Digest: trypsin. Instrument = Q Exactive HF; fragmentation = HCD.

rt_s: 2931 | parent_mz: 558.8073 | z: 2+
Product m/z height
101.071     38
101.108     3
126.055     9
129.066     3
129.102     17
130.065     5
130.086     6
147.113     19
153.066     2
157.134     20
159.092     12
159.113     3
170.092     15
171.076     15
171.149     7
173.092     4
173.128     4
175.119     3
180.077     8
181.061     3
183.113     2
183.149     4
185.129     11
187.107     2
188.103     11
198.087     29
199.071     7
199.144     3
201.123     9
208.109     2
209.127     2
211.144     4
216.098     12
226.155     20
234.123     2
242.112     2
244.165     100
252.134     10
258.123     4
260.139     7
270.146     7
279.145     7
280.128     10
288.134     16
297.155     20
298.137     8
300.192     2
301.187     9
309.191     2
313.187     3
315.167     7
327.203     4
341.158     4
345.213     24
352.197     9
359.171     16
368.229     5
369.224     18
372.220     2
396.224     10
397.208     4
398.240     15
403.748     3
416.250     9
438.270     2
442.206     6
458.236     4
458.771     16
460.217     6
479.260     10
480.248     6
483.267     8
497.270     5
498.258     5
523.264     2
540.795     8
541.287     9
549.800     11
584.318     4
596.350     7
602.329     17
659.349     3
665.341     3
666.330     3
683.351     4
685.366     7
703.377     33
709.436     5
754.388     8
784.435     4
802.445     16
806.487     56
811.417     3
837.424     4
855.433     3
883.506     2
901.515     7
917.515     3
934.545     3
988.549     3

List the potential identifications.
QSVVTWATPK
How sure: confident
Other candidates: none

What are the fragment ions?
y1 (147.113), y2 (244.165), y3 (345.213), y4 (416.250), y5 (602.329), y6 (703.377), y7 (802.445), y8 (901.515), y9 (988.549), b2 (216.098), b3 (315.167), y1-18 (129.102), y1-17 (130.086), y2-18 (226.155), y3-18 (327.203), y4-18 (398.240), y5-18 (584.318), y6-18 (685.366), y7-18 (784.435), y8-18 (883.506), b2-18 (198.087), b2-17 (199.071), b3-18 (297.155), b3-17 (298.137), b4-18 (396.224), b4-17 (397.208), b5-18 (497.270), b5-17 (498.258), b6-18 (683.351), b7-18 (754.388), b8-18 (855.433), a1 (101.071), a2 (188.103), prec-18^2 (549.800), int SV-28 (159.113), int VV-28 (171.149), int AT (173.092), int VT-28 (173.128), int VT-18 (183.113), int SV (187.107), int VV (199.144), int VT (201.123), int ATP-18 (252.134), int WA (258.123), int TW-28 (260.139), int ATP (270.146), int TW (288.134), int VVT (300.192), int TWA-18 (341.158), int TWA (359.171), int VTWA (458.236), int TWAT (460.217), imm K (101.108), imm W (159.092)